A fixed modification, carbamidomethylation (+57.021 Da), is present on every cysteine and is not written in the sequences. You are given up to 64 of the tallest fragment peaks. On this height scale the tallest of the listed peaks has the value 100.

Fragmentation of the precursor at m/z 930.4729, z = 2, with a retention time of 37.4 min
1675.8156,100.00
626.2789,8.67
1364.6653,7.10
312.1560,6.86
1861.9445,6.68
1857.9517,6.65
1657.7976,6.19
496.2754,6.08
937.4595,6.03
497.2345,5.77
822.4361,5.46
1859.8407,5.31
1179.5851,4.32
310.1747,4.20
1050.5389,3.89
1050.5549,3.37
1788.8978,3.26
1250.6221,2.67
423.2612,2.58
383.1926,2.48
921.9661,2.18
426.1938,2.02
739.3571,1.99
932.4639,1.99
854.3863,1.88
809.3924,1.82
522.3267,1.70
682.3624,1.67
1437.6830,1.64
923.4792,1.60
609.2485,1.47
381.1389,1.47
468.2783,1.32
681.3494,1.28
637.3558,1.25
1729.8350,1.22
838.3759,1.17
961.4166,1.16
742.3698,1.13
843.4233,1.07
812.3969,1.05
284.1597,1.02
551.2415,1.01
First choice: AIPDVNAEIDGQDVIYK [99%]
Mods: none | Formula: C82H130N20O29 | Share of listed intensity explained: 79% | Cleavages seen: 12 of 16 | Taxon: Caulobacter vibrioides
Labelled peaks: {"y15": 1675.8156, "int. PDVNAE": 626.2789, "y12": 1364.6653, "int. PDV": 312.1560, "y15-H2O": 1657.7976, "b5": 496.2754, "y8": 937.4595, "int. PDVNA": 497.2345, "y7": 822.4361, "y10": 1179.5851, "y2": 310.1747, "y9": 1050.5389, "y16": 1788.8978, "y11": 1250.6221, "y3": 423.2612, "int. PDVN": 426.1938, "y4": 522.3267, "b14": 1437.6830, "b9": 923.4792, "a5": 468.2783, "b7": 681.3494, "y5": 637.3558}

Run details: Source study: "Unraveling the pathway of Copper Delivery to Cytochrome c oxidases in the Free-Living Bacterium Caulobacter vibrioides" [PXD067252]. Species of origin: Caulobacter vibrioides NA1000. Sample details: strain: NA1000; material: whole cells. The enzyme used for digestion was trypsin. The mass spectrometer was timsTOF Pro.